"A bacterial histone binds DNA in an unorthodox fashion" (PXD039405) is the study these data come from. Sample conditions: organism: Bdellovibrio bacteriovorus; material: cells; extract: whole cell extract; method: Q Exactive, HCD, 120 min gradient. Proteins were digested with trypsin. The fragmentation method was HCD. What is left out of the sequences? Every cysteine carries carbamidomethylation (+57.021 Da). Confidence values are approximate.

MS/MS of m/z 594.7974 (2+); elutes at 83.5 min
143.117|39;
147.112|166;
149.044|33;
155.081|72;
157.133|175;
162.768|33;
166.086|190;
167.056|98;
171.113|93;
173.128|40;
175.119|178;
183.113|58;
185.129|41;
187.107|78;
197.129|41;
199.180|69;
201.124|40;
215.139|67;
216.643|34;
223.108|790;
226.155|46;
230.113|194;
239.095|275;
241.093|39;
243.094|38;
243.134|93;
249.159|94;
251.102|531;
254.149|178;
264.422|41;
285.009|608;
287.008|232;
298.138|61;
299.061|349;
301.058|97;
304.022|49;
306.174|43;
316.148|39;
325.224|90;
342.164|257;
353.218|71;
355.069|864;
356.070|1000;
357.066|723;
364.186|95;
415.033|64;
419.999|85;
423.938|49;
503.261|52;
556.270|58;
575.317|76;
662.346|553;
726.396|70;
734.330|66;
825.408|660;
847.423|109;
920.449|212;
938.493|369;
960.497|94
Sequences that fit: {"SYLYSSALER": "secure"}
Mods: none | Molecular formula: C53H81N13O18 | Precursor mass error: -1.7 ppm | Explained intensity: 30% | From protein: Putative sigma factor regulation protein (Bd3013, Q6MIY1) | Position in protein: 36-45 | Protein's organism: Bdellovibrio bacteriovorus | Observed mass: 1187.580 Da | Order taken from the database: S1-Y2, S6-E9
Peak annotations:
143.117|39 = unknown;
147.112|166 = unknown;
149.044|33 = unknown;
155.081|72 = unknown;
157.133|175 = unknown;
162.768|33 = unknown;
166.086|190 = unknown;
167.056|98 = unknown;
171.113|93 = unknown;
173.128|40 = unknown;
175.119|178 = y1;
183.113|58 = unknown;
185.129|41 = unknown;
187.107|78 = unknown;
197.129|41 = unknown;
199.180|69 = unknown;
201.124|40 = unknown;
215.139|67 = unknown;
216.643|34 = unknown;
223.108|790 = a2;
226.155|46 = unknown;
230.113|194 = unknown;
239.095|275 = unknown;
241.093|39 = unknown;
243.094|38 = unknown;
243.134|93 = unknown;
249.159|94 = unknown;
251.102|531 = b2;
254.149|178 = unknown;
264.422|41 = unknown;
285.009|608 = unknown;
287.008|232 = unknown;
298.138|61 = unknown;
299.061|349 = unknown;
301.058|97 = unknown;
304.022|49 = unknown;
306.174|43 = unknown;
316.148|39 = unknown;
325.224|90 = unknown;
342.164|257 = unknown;
353.218|71 = unknown;
355.069|864 = unknown;
356.070|1000 = unknown;
357.066|723 = unknown;
364.186|95 = b3;
415.033|64 = unknown;
419.999|85 = unknown;
423.938|49 = unknown;
503.261|52 = unknown;
556.270|58 = unknown;
575.317|76 = y5;
662.346|553 = y6;
726.396|70 = unknown;
734.330|66 = unknown;
825.408|660 = y7;
847.423|109 = unknown;
920.449|212 = unknown;
938.493|369 = y8;
960.497|94 = unknown